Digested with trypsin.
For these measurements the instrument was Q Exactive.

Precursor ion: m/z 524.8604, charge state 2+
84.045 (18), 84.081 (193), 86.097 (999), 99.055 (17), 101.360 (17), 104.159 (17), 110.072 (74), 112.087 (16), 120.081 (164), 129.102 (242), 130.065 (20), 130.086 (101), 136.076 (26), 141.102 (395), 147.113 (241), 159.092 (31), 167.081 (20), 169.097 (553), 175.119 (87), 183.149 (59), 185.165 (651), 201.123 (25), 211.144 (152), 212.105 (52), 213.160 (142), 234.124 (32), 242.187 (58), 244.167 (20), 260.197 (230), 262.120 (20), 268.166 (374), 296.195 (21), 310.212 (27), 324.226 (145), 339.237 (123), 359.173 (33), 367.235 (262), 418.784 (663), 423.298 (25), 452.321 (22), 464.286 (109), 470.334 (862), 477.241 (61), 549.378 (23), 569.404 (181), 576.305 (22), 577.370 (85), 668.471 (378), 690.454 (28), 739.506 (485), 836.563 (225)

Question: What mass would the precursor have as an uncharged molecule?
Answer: Using (m/z − 1.00728) × 2, the mass is 1047.706 Da.

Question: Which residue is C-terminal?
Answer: K = lysine.

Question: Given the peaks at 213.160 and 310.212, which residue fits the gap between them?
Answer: The spacing comes out at 97.052. That corresponds to proline (P), residue mass 97.053.

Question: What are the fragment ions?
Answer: 84.08: imm K-NH3; 86.10: imm L/I; 129.10: y1-H2O; 130.09: y1-NH3; 141.10: internal-PA-CO; 147.11: y1; 169.10: internal-PA; 183.15: internal-LP-CO; 185.17: a2; 211.14: internal-LP; 213.16: b2; 242.19: y2-H2O; 260.20: y2; 268.17: internal-PAV; 296.20: internal-VVP; 310.21: b3; 324.23: internal-PIL; 367.24: internal-PAVV; 418.78: y8 2+; 423.30: internal-VPIL; 452.32: y4-H2O; 464.29: internal-PAVVP; 470.33: y4; 569.40: y5; 577.37: internal-PAVVPI; 668.47: y6; 739.51: y7; 836.56: y8

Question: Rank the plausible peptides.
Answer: VLPAVVPILK
Posterior probability: 0.99

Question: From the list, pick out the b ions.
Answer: b2 and b3.

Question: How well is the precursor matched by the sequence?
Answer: m/z calculated: 524.8601. Resulting error: +0.6 ppm.

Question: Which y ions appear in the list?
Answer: y1, y2, y4, y5, y6, y7 and y8.